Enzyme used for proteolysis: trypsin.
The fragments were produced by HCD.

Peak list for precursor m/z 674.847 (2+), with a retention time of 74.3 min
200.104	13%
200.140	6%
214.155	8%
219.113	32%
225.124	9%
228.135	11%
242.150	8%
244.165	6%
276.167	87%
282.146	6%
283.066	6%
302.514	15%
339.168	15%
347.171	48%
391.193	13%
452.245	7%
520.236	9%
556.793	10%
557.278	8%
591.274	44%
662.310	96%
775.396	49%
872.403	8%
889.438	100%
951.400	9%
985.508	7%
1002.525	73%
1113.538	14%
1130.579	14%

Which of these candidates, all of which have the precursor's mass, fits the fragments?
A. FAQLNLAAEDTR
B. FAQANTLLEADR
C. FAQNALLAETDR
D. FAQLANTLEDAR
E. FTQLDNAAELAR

A, peptide FAQLNLAAEDTR. The number of matched b and y ions is 11 for A, 4 for B, 7 for C, 5 for D and 0 for E.

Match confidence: high, 99%
Fragment ions:
200.104  int AQ
200.140  int LN-CO
214.155  int QL-CO
219.113  b(2)
228.135  int LN
242.150  int QL
276.167  y(2)
347.171  b(3)
391.193  y(3)
520.236  y(4)
556.793  y(10)-H2O^2
591.274  y(5)
662.310  y(6)
775.396  y(7)
872.403  y(8)-NH3
889.438  y(8)
1002.525  y(9)
1130.579  y(10)